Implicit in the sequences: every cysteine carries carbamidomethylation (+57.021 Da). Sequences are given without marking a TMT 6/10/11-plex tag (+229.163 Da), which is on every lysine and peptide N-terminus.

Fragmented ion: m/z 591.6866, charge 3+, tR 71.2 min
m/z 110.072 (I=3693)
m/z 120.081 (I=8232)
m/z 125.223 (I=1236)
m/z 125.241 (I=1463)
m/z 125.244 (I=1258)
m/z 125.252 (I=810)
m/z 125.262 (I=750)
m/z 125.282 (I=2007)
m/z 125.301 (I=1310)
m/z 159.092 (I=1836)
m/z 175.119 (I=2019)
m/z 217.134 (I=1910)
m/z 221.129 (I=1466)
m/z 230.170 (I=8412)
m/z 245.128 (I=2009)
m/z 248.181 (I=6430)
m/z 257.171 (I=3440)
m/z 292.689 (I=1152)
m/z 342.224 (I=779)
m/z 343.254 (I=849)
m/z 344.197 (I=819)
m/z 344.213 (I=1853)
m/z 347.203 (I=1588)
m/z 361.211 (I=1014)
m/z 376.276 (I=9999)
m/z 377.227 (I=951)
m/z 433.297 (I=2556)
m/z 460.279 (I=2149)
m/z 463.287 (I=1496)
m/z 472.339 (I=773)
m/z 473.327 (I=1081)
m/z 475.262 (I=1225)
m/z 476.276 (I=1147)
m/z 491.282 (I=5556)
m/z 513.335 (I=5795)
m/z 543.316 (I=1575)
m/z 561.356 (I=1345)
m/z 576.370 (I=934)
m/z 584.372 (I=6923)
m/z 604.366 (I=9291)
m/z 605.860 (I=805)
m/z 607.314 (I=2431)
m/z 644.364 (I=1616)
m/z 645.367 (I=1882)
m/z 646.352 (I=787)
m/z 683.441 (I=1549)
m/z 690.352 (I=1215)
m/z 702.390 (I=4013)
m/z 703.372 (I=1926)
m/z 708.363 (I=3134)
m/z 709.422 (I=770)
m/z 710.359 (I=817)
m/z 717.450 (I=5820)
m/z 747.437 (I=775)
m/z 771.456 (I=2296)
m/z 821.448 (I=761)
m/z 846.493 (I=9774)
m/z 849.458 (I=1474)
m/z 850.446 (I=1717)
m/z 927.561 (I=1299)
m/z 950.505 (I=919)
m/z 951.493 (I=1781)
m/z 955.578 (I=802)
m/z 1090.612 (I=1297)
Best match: NFLIEPFVAHK
Confidence: 99%
Theoretical neutral mass: 1772.0391 Da | Error: -0.6 ppm | Intensity explained: 58% | Cleavages seen: 9 of 10 | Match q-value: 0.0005 | Protein: ATP-citrate synthase (ACLY, A0A8C4YU37) | Residues: 104-114 | Residues whose order the peaks leave open: P6-F7
Ions assigned: 376.276 [y1] | 846.493 [b5] | 604.366 [b3] | 230.170 [cleaved tag] | 120.081 [immonium F] | 584.372 [y3] | 717.450 [b4] | 513.335 [y2] | 491.282 [b2] | 110.072 [immonium H] | 257.171 [y2++] | 245.128 [int. PF] | 217.134 [int. PF-CO] | 344.213 [b1] | 683.441 [y4] | 463.287 [a2] | 927.561 [y6] | 1090.612 [b7] | 292.689 [y3++] | 576.370 [a3] | 344.197 [int. PFV] | 342.224 [y4++]
Probable co-eluting peptide: M(+15.99)VMTLTFGGIQATR [z=3] - 175.119 [y1] | 347.203 [y3] | 475.262 [y4] | 476.276 [b2] | 607.314 [b3] | 645.367 [y6] | 702.390 [y7] | 708.363 [b4] | 821.448 [b5] | 849.458 [y8] | 950.505 [y9]

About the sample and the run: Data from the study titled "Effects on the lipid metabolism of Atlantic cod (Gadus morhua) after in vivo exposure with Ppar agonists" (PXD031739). The analysed material came from Gadus morhua. The sample: material: liver. The proteins were cleaved with trypsin. MS/MS on Q Exactive, fragmentation by HCD.